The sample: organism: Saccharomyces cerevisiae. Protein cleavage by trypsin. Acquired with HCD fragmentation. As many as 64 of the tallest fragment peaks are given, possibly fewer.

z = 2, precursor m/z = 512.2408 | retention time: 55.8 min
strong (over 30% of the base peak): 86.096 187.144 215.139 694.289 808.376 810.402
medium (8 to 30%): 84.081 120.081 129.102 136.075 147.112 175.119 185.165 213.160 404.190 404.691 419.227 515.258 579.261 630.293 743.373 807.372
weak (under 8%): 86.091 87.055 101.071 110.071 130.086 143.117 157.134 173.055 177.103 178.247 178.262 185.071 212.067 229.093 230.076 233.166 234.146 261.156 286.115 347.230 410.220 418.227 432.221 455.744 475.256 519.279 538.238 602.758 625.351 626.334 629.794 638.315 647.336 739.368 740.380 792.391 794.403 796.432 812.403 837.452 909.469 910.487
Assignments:
147.11  y1 +K
347.23  y3 +TV
519.28  y5 +DG
647.34  y6 +Q
794.40  y7 +F
173.06  b2 +DG
230.08  b3 +G
129.10  y1-18
130.09  y1-17
212.07  b3-18
84.08  immonium K-17
101.07  immonium Q
120.08  immonium F
Sequence: DGGFQDGTVK
Reliability: 90%
Mods: none; Formula: C43H66N12O17; Precursor mass error: +0.2 ppm; Backbone bonds with an ion: 6 of 9; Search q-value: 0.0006; Measured neutral mass: 1022.467 Da